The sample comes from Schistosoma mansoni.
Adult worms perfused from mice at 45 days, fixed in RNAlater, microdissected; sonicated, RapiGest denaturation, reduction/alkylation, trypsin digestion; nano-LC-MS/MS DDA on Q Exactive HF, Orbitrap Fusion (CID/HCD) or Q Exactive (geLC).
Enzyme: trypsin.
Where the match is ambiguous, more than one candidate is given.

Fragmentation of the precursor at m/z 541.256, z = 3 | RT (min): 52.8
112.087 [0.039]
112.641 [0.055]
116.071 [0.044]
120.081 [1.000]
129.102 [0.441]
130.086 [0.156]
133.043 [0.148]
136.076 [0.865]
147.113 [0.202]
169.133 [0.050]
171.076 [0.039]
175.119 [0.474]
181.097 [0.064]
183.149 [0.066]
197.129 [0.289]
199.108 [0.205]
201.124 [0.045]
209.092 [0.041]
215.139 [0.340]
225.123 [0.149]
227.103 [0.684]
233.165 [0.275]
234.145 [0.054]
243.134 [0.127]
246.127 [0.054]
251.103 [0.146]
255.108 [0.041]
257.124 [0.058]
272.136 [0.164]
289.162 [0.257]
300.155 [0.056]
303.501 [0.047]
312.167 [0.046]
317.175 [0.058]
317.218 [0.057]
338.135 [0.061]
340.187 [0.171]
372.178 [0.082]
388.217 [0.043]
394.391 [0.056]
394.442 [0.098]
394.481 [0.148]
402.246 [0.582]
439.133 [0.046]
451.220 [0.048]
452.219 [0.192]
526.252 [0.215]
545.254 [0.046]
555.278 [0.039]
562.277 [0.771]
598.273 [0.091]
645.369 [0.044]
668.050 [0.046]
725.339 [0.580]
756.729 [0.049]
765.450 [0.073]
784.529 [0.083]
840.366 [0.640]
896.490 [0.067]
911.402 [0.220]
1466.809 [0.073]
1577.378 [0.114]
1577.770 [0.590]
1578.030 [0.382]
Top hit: ELEPELADYC(cam)INR (confident)
Elemental formula: C69H108N18O25S
Intensity explained: 56%
Backbone bonds with an ion: 10 of 12
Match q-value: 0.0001
Organism: Schistosoma mansoni
Labelled peaks:
112.09 R-NH3 immonium
133.04 C(cam) immonium
136.08 Y immonium
175.12 y(1)
199.11 internal-EP-CO
209.09 internal-EP-H2O
215.14 a(2)
225.12 b(2)-H2O
227.10 internal-EP
243.13 b(2)
272.14 y(2)-NH3
289.16 y(2)
300.16 internal-LAD
340.19 internal-LEP
372.18 b(3)
402.25 y(3)
451.22 b(4)-H2O
526.25 internal-PELAD
545.25 y(4)-NH3
562.28 y(4)
598.27 b(5)
725.34 y(5)
840.37 y(6)
911.40 y(7)